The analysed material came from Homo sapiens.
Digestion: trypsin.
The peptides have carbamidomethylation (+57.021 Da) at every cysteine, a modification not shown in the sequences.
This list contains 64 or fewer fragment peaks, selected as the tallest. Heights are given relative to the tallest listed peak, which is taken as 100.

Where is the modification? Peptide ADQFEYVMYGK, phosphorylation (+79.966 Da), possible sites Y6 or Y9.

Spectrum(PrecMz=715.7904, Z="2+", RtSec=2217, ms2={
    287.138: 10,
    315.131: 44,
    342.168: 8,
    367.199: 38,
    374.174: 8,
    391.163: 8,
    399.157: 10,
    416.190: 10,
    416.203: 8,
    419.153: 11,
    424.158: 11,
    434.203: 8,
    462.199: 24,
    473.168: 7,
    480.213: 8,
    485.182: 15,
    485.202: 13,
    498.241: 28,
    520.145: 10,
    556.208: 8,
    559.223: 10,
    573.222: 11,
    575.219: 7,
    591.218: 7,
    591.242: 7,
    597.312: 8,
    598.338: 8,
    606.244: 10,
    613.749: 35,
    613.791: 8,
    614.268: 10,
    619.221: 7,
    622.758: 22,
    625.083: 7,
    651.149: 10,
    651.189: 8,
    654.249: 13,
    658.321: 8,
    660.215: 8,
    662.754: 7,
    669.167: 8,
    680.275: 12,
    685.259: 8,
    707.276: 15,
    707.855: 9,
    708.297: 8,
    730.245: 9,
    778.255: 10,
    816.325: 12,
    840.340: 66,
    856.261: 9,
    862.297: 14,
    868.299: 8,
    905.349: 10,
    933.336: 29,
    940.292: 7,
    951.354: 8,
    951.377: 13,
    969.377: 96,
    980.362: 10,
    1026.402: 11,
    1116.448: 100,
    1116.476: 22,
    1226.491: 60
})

Modified at Y6: ADQFEY(ph)VMYGK. Y6 fits y3 at 367.199, y4 at 498.241 and b7 at 933.336; the alternative, Y9, fails to.

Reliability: 0.99
Assignments:
y3	367.199
y4	498.241
y5	597.312
y6	840.340
y7	969.377
y7^2	485.202
y8	1116.448
y9^2	622.758
y10^2	680.275
b3	315.131
b4	462.199
b5	591.242
b7	933.336
y7-18	951.377
y9-18	1226.491
y9-18^2	613.749
a3	287.138
a4	434.203
a7	905.349
prec-17^2	707.276
int(DQF)	391.163
int(FEY(ph)V)	619.221